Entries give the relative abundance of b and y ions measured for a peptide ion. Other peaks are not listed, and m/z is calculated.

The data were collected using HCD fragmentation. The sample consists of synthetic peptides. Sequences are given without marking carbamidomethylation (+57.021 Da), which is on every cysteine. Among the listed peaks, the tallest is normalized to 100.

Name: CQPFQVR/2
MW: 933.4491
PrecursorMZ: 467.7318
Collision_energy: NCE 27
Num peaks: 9
175.1190 3 y1
274.1874 2 y2
289.0965 22 b2
323.6872 10 y5++
386.1493 1 b3
402.2459 3 y3
549.3143 4 y4
646.3671 100 y5
774.4257 1 y6

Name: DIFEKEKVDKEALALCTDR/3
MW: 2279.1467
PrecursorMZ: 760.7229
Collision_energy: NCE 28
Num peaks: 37
175.1190 27 y1
229.1183 29 b2
290.1459 3 y2
332.6578 2 y5++
376.1867 15 b3
391.1936 8 y3
505.2293 7 b4
551.2242 37 y4
552.7822 5 b9++
588.8057 24 y10++
616.8297 34 b10++
633.3243 3 b5
646.3192 8 y11++
664.3083 61 y5
681.3510 37 b11++
695.8534 6 y12++
716.8696 53 b12++
735.3454 100 y6
759.9009 22 y13++
762.3668 8 b6
773.4116 65 b13++
808.9302 39 b14++
824.4222 19 y14++
848.4294 53 y7
865.4722 18 b15++
888.4697 26 y15++
890.4618 3 b7
919.4666 49 y8
945.4875 4 b16++
952.9910 21 y16++
989.5302 8 b8
1026.5251 36 y17++
1048.5092 29 y9
1053.5248 7 b18++
1104.5571 9 b9
1176.6041 6 y10
1291.6311 3 y11

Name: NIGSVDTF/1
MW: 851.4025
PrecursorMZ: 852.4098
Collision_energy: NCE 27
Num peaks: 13
166.0863 5 y1
228.1343 100 b2
267.1339 23 y2
285.1557 30 b3
372.1878 55 b4
382.1609 16 y3
471.2562 13 b5
481.2293 7 y4
568.2613 12 y5
586.2831 27 b6
625.2828 20 y6
687.3308 23 b7
738.3668 9 y7

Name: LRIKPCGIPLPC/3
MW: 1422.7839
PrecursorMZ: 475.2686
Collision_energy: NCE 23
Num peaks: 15
179.0485 12 y1
270.1924 2 b2
276.1013 90 y2
383.2765 1 b3
389.1853 1 y3
413.2418 1 b7++
469.7838 20 b8++
486.2381 1 y4
511.3715 1 b4
518.3102 27 b9++
574.8522 100 b10++
623.3787 1 b11++
656.3436 1 y6
938.5604 4 b8
1035.6132 3 b9

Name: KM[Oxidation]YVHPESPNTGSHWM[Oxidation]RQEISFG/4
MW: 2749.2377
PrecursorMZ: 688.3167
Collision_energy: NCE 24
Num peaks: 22
223.1077 31 y2
310.1397 15 y3
338.1678 9 b5++
451.2155 19 b7++
482.2224 24 b13+++
494.7315 7 b8++
527.9087 7 b14+++
588.2704 9 y15+++
589.9351 8 b15+++
653.8035 12 y10++
660.2952 24 y17+++
675.3283 71 b5
680.3250 37 y6
692.6462 100 y18+++
771.3553 9 y20+++
776.6810 10 b19+++
814.3757 45 b20+++
843.3864 27 b21+++
874.7215 21 y22+++
881.9019 12 y15++
925.4180 16 y16++
1038.4656 9 y18++

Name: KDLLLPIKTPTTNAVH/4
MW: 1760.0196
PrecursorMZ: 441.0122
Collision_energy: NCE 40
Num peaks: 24
156.0768 100 y1
163.5948 1 y3++
220.6162 1 y4++
244.1292 38 b2
255.1452 15 y2
271.1401 1 y5++
326.1823 9 y3
357.2133 38 b3
370.1903 3 y7++
393.5558 1 y11+++
420.7141 1 y8++
440.2252 7 y4
470.2973 40 b4
484.7616 2 y9++
511.8340 1 b9++
541.2729 5 y5
583.3813 6 b5
589.8300 1 y11++
642.3206 1 y6
680.4341 1 b6
739.3734 8 y7
793.5182 1 b7
840.4210 4 y8
968.5160 2 y9

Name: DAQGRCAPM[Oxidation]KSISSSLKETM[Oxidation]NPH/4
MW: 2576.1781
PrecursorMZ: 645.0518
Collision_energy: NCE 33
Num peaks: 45
156.0768 86 y1
187.0713 26 b2
253.1295 100 y2
308.1314 3 y5++
315.1299 6 b3
344.6452 6 b6++
367.1725 11 y3
372.1514 2 b4
372.6527 2 y6++
380.1638 14 b7++
428.6902 14 b8++
436.7002 24 y7++
493.2422 4 y8++
502.2079 6 b9++
514.2078 9 y4
525.5996 2 y14+++
528.2525 5 b5
536.7582 2 y9++
566.2553 6 b10++
569.2714 6 b16+++
580.2742 6 y10++
606.9623 13 y16+++
609.7714 15 b11++
615.2555 30 y5
623.7902 19 y11++
654.9839 6 b18+++
666.3134 7 b12++
688.2831 8 b6
688.6664 3 b19+++
709.8294 5 b13++
723.8483 24 y13++
737.6783 3 b20+++
744.2981 37 y6
755.0258 16 y20+++
759.3203 66 b7
775.6926 6 b21+++
787.8958 14 y14++
796.8614 5 b15++
797.7120 5 y21+++
808.0435 3 b22+++
821.3910 5 y22+++
853.4034 8 b16++
872.3931 13 y7
909.9399 4 y16++
1003.4084 11 b9